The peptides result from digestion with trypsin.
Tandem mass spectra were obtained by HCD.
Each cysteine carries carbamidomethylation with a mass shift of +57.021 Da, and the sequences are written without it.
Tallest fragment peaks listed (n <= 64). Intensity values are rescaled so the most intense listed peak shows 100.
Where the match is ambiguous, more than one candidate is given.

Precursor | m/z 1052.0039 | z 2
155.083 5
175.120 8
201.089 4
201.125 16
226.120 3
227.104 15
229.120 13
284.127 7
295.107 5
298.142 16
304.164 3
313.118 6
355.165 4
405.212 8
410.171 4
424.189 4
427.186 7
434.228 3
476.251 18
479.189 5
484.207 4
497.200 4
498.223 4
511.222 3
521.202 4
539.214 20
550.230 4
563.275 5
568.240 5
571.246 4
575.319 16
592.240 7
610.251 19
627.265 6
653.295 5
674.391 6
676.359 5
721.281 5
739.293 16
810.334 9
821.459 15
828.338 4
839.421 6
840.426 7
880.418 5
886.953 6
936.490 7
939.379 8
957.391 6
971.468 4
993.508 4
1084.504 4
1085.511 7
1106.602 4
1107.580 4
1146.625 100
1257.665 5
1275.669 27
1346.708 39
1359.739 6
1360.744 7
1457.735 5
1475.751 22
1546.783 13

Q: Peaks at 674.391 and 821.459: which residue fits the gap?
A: A difference of 147.068 is observed; it matches phenylalanine (F), residue mass 147.068.

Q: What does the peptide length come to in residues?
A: 20 residues long.

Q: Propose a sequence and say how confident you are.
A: (ac)-SGSGPEAEAEPLDFVVATER
Certainty: secure, 99%

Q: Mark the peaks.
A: y10 1146.625, y12 1346.708, y11 1275.669, y13 1475.751, b6-H2O 539.214, b7-H2O 610.251, y4 476.251, PEA internal 298.142, b8-H2O 739.293, LD-CO internal 201.125, y5 575.319, y7 821.459, PE internal 227.104, LD internal 229.120, y14 1546.783, b9-H2O 810.334, y1 175.120, b10-H2O 939.379, y3 405.212, y8 936.490, PEAE internal 427.186, GPE internal 284.127, y6 674.391, b4-H2O 313.118, b10 957.391, PEAEAE internal 627.265, y16++ 886.953, GP internal 155.083, y11-H2O 1257.665, y13-H2O 1457.735, GPEA internal 355.165, b5-H2O 410.171, PEAEA internal 498.223, EA internal 201.089, b9 828.338, y2 304.164

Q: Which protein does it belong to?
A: Probable N-acetyltransferase 16 (NAT16, Q8N8M0), residues 42 to 61.

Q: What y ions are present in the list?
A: y1, y2, y3, y4, y5, y6, y7, y8, y10, y11, y12, y13, y14 and y16.

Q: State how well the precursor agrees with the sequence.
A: m/z calculated: 1051.9975. Resulting error: +6.1 ppm.